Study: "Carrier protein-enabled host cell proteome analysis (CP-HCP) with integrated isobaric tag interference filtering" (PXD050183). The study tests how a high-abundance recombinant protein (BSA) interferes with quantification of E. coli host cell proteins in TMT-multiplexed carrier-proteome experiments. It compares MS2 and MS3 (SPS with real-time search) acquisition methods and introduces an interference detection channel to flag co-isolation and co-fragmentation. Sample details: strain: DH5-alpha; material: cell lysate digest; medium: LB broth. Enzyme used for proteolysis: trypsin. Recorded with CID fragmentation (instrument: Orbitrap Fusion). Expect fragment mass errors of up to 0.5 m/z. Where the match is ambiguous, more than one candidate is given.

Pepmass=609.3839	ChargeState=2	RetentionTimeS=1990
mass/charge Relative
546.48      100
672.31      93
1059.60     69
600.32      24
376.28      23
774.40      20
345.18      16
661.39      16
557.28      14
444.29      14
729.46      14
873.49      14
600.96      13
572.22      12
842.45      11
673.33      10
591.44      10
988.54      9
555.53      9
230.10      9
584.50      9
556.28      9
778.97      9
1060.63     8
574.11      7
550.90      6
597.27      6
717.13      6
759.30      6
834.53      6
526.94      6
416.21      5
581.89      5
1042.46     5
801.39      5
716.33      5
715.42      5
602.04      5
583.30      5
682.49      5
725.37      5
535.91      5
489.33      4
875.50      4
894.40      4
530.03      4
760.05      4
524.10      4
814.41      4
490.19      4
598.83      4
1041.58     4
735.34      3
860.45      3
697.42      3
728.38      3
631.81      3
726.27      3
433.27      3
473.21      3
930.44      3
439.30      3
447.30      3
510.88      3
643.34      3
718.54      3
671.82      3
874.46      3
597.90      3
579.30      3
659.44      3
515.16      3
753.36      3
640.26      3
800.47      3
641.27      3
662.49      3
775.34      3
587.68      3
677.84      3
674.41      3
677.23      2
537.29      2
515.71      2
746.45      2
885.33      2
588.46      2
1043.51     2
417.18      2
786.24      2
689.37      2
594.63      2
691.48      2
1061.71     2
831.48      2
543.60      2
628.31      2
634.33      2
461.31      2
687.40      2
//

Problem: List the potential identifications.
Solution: [TMT6plex]-DVLDGLK[TMT6plex] (prob. 99%)

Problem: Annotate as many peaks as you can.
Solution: y1 376.28, y2 489.33, y3 546.48, y4 661.39, y5 774.40, y6 873.49, b1 345.18, b2 444.29, b3 557.28, b4 672.31, b5 729.46, b6 842.45, y4-H2O 643.34, a2 416.21, p-H2O 2+ 600.32, y4 13C 662.49, b4 13C 673.33, y5 13C 775.34, y6 13C 874.46

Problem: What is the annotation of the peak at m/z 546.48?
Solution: m/z 546.48 is labelled y3, which refers to the last 3 residues (GLK), charge 1+.